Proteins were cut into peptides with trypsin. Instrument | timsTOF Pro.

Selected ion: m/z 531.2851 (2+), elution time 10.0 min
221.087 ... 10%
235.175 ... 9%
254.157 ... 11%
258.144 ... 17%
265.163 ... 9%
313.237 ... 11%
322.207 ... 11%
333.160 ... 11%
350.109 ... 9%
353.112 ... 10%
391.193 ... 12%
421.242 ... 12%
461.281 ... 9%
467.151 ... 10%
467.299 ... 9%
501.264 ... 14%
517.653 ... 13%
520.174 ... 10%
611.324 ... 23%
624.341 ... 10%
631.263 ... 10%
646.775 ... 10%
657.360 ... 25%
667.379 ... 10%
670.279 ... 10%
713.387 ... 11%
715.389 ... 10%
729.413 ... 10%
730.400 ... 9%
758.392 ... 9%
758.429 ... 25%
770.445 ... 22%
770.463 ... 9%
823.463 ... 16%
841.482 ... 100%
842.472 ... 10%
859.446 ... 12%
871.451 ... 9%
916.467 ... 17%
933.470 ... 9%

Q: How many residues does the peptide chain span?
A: Residues: 9.

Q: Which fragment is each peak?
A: y4+ = 501.264 | y5+ = 657.360 | y6+ = 770.445 | y7+ = 841.482 | y7++ = 421.242 | b2+ = 221.087 | y2-H2O+ = 258.144 | y7-H2O+ = 823.463

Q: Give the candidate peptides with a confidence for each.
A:
1. GYALRPQEK (99%)

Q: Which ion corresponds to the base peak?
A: m/z 841.482 is y7+: the last 7 residues (ALRPQEK), charge 1+.

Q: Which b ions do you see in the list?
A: b2.

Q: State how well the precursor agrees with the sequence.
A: The computed m/z is 531.2905; the error is therefore -10.3 ppm.